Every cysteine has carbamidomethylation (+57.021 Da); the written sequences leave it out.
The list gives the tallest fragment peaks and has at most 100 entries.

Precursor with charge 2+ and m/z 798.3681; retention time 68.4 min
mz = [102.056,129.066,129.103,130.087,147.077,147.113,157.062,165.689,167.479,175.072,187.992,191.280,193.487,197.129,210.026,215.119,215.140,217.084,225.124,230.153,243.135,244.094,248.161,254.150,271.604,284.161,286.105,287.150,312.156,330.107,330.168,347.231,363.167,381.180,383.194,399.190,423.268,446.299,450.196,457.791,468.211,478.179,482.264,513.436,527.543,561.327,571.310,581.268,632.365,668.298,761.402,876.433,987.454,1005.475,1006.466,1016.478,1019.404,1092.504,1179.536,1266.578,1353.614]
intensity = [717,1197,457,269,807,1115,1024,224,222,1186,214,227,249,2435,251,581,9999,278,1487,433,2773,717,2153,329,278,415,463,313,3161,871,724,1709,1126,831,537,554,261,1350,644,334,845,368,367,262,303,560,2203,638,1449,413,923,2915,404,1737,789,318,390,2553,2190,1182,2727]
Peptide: EISSSSEDEADVVTK
Assignment confidence: 99%
Lower-ranked matches: none in contention
Mods: none
Monoisotopic mass: 1594.7210 Da
Mass error: +0.4 ppm
Explained intensity: 72%
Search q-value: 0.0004
Order not shown by the fragments: E1-I2
Fragment annotation:
- 102.056: a1
- 129.103: y1-H2O
- 130.087: y1-NH3
- 147.077: internal SS-CO
- 147.113: y1
- 157.062: internal SS-H2O
- 175.072: internal SS
- 215.140: a2
- 217.084: internal SE
- 225.124: b2-H2O
- 230.153: y2-H2O
- 243.135: b2
- 248.161: y2
- 312.156: b3-H2O
- 330.168: b3
- 347.231: y3
- 399.190: b4-H2O
- 446.299: y4
- 561.327: y5
- 581.268: y11-H2O++
- 632.365: y6
- 668.298: y13-H2O++
- 761.402: y7
- 876.433: y8
- 987.454: y9-H2O
- 1005.475: y9
- 1092.504: y10
- 1179.536: y11
- 1266.578: y12
- 1353.614: y13

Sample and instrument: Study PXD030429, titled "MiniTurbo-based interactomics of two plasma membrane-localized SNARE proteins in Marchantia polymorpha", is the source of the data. The material is from Marchantia polymorpha. Digestion enzyme: trypsin. MS2 spectra: HCD, acquired on Q Exactive.